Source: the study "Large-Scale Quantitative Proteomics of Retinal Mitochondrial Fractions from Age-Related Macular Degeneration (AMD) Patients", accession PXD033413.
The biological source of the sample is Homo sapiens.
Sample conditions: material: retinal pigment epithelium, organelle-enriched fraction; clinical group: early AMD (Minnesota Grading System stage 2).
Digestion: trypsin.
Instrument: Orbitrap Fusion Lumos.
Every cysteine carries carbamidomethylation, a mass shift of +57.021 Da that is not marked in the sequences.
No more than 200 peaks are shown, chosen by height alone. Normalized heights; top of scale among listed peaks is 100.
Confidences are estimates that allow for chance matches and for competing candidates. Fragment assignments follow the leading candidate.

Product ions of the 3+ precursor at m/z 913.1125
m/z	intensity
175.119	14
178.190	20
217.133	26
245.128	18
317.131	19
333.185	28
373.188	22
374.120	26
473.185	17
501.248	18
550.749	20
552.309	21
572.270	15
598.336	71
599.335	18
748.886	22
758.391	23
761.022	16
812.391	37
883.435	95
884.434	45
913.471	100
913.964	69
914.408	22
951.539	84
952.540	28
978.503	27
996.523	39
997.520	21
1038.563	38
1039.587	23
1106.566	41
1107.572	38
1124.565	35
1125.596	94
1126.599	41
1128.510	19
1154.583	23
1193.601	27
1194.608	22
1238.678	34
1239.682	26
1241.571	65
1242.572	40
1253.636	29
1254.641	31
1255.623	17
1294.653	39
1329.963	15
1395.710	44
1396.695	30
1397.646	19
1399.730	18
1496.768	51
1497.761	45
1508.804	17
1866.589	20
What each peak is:
175.119 y(1)
373.188 PFQ internal
374.120 DEE internal
501.248 PFQQ internal
552.309 y(4)
748.886 y(12)^2+
812.391 y(6)
883.435 y(7)
884.434 y(7) isotope
978.503 y(8)-H2O
996.523 y(8)
997.520 y(8) isotope
1106.566 y(9)-H2O
1107.572 y(9)-H2O isotope
1124.565 y(9)
1128.510 b(9)
1241.571 b(10)
1242.572 b(10) isotope
1399.730 y(11)
1496.768 y(12)
1497.761 y(12) isotope
Interpretation: VDDEEKQHFIPFQQIAMETYIR (90%)
Modified residues: none; Theoretical neutral mass: 2736.3218 Da; Precursor error: -2.2 ppm; Backbone bonds with an ion: 9 of 21; Protein match: Dedicator of cytokinesis protein 5 (DOCK5, Q9H7D0); Species: Homo sapiens; Residues whose order the peaks leave open: V1-F9, F12-Q13, M17-E18, T19-I21